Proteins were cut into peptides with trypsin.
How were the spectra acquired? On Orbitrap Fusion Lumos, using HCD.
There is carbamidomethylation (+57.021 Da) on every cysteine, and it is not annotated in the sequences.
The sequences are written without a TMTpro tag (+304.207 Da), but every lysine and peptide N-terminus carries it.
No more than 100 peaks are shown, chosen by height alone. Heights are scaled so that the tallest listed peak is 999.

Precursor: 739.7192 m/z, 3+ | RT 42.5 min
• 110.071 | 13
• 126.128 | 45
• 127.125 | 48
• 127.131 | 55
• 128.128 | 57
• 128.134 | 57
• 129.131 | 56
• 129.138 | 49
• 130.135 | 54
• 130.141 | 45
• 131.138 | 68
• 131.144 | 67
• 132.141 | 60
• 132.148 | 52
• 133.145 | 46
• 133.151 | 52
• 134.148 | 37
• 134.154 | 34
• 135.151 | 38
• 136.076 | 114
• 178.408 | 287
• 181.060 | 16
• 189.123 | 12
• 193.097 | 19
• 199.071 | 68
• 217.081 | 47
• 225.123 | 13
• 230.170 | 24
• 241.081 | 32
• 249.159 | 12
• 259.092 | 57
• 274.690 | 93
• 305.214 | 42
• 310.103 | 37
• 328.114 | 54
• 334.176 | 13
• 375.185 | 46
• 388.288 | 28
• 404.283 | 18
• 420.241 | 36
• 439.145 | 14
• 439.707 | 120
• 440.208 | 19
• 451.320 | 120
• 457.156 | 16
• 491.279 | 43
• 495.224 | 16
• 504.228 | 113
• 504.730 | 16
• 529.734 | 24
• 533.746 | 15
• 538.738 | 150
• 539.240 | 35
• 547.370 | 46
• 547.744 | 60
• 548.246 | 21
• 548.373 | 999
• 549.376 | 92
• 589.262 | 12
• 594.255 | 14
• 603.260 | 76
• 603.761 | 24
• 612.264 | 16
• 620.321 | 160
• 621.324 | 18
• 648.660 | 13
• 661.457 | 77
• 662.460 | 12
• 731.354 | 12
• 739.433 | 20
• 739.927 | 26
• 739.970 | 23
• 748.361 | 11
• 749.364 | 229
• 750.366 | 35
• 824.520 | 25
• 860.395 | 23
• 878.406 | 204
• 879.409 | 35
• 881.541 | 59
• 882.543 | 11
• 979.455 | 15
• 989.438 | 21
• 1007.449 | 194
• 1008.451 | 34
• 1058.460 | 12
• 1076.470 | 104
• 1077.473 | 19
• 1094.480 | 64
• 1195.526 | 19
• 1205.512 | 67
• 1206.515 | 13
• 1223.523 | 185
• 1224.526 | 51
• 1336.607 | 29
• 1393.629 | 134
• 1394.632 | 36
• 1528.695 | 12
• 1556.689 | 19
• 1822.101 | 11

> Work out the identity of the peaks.
451.320	y1 +K
548.373	y2 +P
274.690	y2 2+
661.457	y3 +I
824.520	y4 +Y
881.541	y5 +G
420.241	b1 +D
491.279	b2 +A
620.321	b3 +E
749.364	b4 +E
878.406	b5 +E
1007.449	b6 +E
1094.480	b7 +S
1223.523	b8 +E
1336.607	b9 +L
1393.629	b10 +G
1556.689	b11 +Y
731.354	b4-H2O
860.395	b5-H2O
989.438	b6-H2O
1076.470	b7-H2O
1205.512	b8-H2O
979.455	a6
1195.526	a8
1528.695	a11
199.071	int ES-H2O
217.081	int ES
241.081	int EE-H2O
259.092	int EE
334.176	int LGY
136.076	imm(Y)
305.214	whole tag
126.128	tag reporter
127.125	tag reporter
127.131	tag reporter
128.128	tag reporter
128.134	tag reporter
129.131	tag reporter
129.138	tag reporter
130.135	tag reporter
130.141	tag reporter
131.138	tag reporter
131.144	tag reporter
132.141	tag reporter
132.148	tag reporter
133.145	tag reporter
133.151	tag reporter
134.148	tag reporter
134.154	tag reporter
135.151	tag reporter
549.376	y2 isotope
621.324	b3 isotope
662.460	y3 isotope
750.366	b4 isotope
879.409	b5 isotope
882.543	y5 isotope
1008.451	b6 isotope
1077.473	b7-H2O isotope
1206.515	b8-H2O isotope
1224.526	b8 isotope
1394.632	b10 isotope

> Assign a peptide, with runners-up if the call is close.
1. DAEEEESELGYIPK | 99%

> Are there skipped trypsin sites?
None were missed.

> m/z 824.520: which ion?
Identity of m/z 824.520: y4 - the last 4 residues (YIPK), charge 1+.

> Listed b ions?
b1, b2, b3, b4, b5, b6, b7, b8, b9, b10 and b11.

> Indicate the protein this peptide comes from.
YLP motif-containing protein 1 (YLPM1, P49750), residues 2029 to 2042.